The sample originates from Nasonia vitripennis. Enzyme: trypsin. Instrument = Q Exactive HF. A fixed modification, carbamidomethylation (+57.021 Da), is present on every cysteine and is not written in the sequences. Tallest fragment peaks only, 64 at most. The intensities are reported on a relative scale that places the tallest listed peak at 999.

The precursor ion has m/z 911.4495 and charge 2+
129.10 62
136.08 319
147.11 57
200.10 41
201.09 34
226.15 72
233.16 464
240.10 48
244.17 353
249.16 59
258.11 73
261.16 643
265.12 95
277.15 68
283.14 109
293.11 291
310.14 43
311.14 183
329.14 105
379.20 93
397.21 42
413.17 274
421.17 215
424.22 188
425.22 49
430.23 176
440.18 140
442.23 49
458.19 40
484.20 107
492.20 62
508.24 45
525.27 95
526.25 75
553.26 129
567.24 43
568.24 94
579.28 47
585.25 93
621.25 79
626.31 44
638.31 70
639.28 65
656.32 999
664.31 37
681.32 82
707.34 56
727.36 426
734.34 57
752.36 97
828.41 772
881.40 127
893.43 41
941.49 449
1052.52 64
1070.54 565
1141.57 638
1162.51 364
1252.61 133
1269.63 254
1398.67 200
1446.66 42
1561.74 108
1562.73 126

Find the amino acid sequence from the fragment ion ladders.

Precursor m/z 911.4495, charge 2+, neutral mass 1820.884 Da.

y ions read from the C-terminal end; the starting point is water plus a proton (19.018):
y1 147.11: +128.09 = K
y2 244.17: +97.06 = P
y? 430.23: +186.06 = a mass that would fit W, or A + D, or E + G
y? 656.32: +226.09 = a mass that would fit E + P
y? 727.36: +71.04 = A
y? 828.41: +101.05 = T
y? 941.49: +113.08 = L/I
y? 1070.54: +129.05 = E
y? 1141.57: +71.03 = A
y? 1269.63: +128.06 = Q
y? 1398.67: +129.04 = E
y? 1561.74: +163.07 = Y
Interval from the last y ion to the full peptide (MH+): 260.15 = a mass that would fit F + L/I

Series: b; read from: N-terminus; start: a proton (1.007):
b2 261.16: +260.15 = a mass that would fit F + L/I
b3 424.22: +163.06 = Y
b4 553.26: +129.04 = E
b5 681.32: +128.06 = Q
b6 752.36: +71.04 = A
b7 881.40: +129.04 = E

What the steps support is [gap 260.15]YEQAELTA[gap 226.09][gap 186.06]PK; they leave the rest open. Each L may be isoleucine.

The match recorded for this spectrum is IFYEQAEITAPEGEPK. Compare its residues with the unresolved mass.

IF weighs 260.152, for the gap of 260.15.
PE weighs 226.095, for the gap of 226.09.
GE weighs 186.064, for the gap of 186.06.
Whole peptide: calculated 1820.883 Da, measured 1820.884.

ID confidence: very high, 99%
Peaks accounted for:
147.11 → y1
244.17 → y2
430.23 → y4
656.32 → y6
727.36 → y7
828.41 → y8
941.49 → y9
1070.54 → y10
1141.57 → y11
1269.63 → y12
1398.67 → y13
1561.74 → y14
261.16 → b2
424.22 → b3
553.26 → b4
681.32 → b5
752.36 → b6
881.40 → b7
129.10 → y1-18
226.15 → y2-18
638.31 → y6-18
1052.52 → y10-18
1252.61 → y12-17
626.31 → y12-18^2+
233.16 → a2
525.27 → a4
200.10 → internal QA
201.09 → internal AE
240.10 → internal EQ-18
258.11 → internal EQ
265.12 → internal YE-28
283.14 → internal FY-28
293.11 → internal YE
311.14 → internal FY
329.14 → internal EQA
413.17 → internal PEGE
421.17 → internal YEQ
440.18 → internal FYE
442.23 → internal QAEI
458.19 → internal EQAE
568.24 → internal FYEQ
136.08 → imm(Y)
1562.73 → y14 M+1